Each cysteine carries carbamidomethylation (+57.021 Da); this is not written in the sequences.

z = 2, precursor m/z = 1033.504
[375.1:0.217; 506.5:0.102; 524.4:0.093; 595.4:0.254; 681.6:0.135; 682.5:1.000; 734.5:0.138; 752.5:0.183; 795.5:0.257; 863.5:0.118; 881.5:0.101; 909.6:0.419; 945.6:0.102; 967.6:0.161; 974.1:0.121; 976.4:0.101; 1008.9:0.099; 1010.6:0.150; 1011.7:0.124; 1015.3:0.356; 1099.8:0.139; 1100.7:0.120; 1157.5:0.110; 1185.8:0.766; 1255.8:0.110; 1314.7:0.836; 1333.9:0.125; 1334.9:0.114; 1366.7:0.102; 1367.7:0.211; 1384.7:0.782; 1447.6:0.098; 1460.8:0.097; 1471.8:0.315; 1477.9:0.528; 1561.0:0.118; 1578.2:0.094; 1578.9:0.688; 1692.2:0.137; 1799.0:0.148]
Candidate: CDVITYEFENISAQQLK(+8) - 0.99
Monoisotopic mass: 2064.9918 Da
Bond coverage: 11 of 16
Source protein: N5-carboxyaminoimidazole ribonucleotide synthase (purK, Q99V32)
Position in protein: 71-87
Species: Staphylococcus aureus
Peak labels: 524.4 is y4 | 595.4 is y5 +A | 682.5 is y6 +S | 795.5 is y7 +I | 909.6 is y8 +N | 1185.8 is y10 +FE | 1314.7 is y11 +E | 1477.9 is y12 +Y | 1578.9 is y13 +T | 1692.2 is y14 +I | 375.1 is b3 +CDV | 752.5 is b6 +ITY | 881.5 is b7 +E | 1157.5 is b9 +FE | 1384.7 is b11 +NI | 1471.8 is b12 +S | 1799.0 is b15 +AQQ | 506.5 is y4-H2O | 1460.8 is y12-NH3 | 734.5 is b6-H2O | 863.5 is b7-H2O | 1010.6 is b8-H2O | 1366.7 is b11-H2O | 1367.7 is b11-NH3

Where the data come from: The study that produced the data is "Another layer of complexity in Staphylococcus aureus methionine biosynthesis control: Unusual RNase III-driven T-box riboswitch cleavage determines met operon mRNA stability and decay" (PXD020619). The sample was taken from Staphylococcus aureus subsp. aureus str. Newman. Conditions of this sample: strain: Newman; material: cells; medium: chemically defined medium without methionine; treatment: methionine addition after methionine deprivation; dose: 10 mM methionine. Protein cleavage by trypsin. MS2 resolution: low (0.5 m/z tolerance).